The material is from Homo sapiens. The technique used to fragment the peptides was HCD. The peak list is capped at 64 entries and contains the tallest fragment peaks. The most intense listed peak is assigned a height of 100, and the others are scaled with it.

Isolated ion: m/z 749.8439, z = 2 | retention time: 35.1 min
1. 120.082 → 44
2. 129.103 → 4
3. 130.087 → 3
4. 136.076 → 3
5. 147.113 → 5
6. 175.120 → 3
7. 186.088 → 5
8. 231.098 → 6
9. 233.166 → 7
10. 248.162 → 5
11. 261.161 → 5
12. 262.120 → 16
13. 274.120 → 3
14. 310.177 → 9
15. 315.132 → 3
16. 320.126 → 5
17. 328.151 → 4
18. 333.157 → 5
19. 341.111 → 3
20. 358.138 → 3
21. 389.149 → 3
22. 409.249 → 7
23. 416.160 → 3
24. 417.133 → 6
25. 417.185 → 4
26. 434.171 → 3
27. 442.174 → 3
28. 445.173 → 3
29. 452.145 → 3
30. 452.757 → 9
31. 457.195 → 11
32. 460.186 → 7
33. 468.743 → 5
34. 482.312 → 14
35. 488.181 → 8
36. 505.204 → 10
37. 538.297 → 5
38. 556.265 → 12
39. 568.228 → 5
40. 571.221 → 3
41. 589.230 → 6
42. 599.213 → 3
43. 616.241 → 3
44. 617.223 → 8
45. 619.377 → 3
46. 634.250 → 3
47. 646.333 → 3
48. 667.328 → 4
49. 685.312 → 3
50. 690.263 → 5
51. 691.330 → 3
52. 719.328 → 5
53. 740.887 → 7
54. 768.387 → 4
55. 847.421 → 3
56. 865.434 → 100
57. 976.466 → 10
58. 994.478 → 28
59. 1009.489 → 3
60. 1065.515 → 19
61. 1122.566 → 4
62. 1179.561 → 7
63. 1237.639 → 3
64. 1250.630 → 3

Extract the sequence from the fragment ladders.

The precursor appears at m/z 749.8439 with charge 2+; its neutral mass is 1497.673 Da.

Start at 19.018 (water plus a proton) and follow the y series from the C-terminus:
y1 147.113: +128.095 = K
y2 310.177: +163.064 = Y
y3 409.249: +99.072 = V
y4 538.297: +129.048 = E
y5 667.328: +129.031 = E
y6 768.387: +101.059 = T
y7 865.434: +97.047 = P
y8 994.478: +129.044 = E
y9 1065.515: +71.037 = A
y10 1179.561: +114.046 = N
Difference between MH+ and the last y ion: 319.12 = a gap that this step does not resolve

b ions read from the N-terminal end; the starting point is a proton (1.007):
b 320.126: +319.119 = a gap that this step does not resolve
b 434.171: +114.045 = N
b 505.204: +71.033 = A
b 634.250: +129.046 = E

That gives [gap 319.119]NAEPTEEVYK; these steps do not settle the rest.

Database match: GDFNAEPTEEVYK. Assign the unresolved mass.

- GDF: calculated 319.117, observed 319.119
The peptide's calculated mass is 1497.662 Da.

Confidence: almost certain
Peak labels: 147.113 -> y1 | 310.177 -> y2 | 409.249 -> y3 | 538.297 -> y4 | 667.328 -> y5 | 768.387 -> y6 | 865.434 -> y7 | 994.478 -> y8 | 1065.515 -> y9 | 1179.561 -> y10 | 320.126 -> b3 | 434.171 -> b4 | 505.204 -> b5 | 634.250 -> b6 | 129.103 -> y1-H2O | 130.087 -> y1-NH3 | 847.421 -> y7-H2O | 976.466 -> y8-H2O | 416.160 -> b4-H2O | 488.181 -> b5-NH3 | 616.241 -> b6-H2O | 617.223 -> b6-NH3 | 186.088 -> internal NA | 231.098 -> internal TE | 262.120 -> internal FN | 315.132 -> internal NAE | 328.151 -> internal EPT | 333.157 -> internal FNA | 457.195 -> internal EPTE | 556.265 -> internal PTEEV | 719.328 -> internal PTEEVY | 120.082 -> imm. F | 136.076 -> imm. Y